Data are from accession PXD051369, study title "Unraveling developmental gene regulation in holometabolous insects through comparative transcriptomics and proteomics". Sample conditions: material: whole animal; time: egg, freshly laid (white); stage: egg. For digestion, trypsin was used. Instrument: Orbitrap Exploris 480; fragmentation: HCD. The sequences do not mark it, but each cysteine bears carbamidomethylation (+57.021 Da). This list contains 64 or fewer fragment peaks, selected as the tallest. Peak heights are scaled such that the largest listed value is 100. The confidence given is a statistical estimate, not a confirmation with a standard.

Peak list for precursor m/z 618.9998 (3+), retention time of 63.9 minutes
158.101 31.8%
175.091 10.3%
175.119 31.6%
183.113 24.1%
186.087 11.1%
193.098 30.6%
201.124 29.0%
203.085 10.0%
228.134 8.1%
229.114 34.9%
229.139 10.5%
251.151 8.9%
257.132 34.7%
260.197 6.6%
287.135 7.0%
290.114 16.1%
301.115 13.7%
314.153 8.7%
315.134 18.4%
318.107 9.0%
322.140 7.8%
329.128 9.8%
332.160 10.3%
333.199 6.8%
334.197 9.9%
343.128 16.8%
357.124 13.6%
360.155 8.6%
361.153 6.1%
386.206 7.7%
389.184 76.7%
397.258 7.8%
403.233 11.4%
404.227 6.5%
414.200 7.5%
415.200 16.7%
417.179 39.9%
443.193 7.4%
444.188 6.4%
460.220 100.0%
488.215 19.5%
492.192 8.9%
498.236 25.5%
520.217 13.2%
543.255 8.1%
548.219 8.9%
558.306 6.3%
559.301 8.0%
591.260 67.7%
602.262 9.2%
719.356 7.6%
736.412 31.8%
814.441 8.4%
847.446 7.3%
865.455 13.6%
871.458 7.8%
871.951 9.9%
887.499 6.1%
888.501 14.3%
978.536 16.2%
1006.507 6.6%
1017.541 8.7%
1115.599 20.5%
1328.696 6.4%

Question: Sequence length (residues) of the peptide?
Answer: Residues: 16.

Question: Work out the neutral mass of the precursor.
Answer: Result 1853.978 Da; calc: (m/z − 1.00728) × 3.

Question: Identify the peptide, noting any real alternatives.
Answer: IDANINVHLEPNQHIK - secure, 99%

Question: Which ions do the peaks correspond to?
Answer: 201.124 is a2, 229.114 is b2, 260.197 is y2, 386.206 is a4, 397.258 is y3, 414.200 is b4, 558.306 is y9++, 736.412 is y6, 847.446 is y7-H2O, 865.455 is y7, 871.458 is y15++, 978.536 is y8, 1115.599 is y9, 1328.696 is y11

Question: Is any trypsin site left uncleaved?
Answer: No site was missed.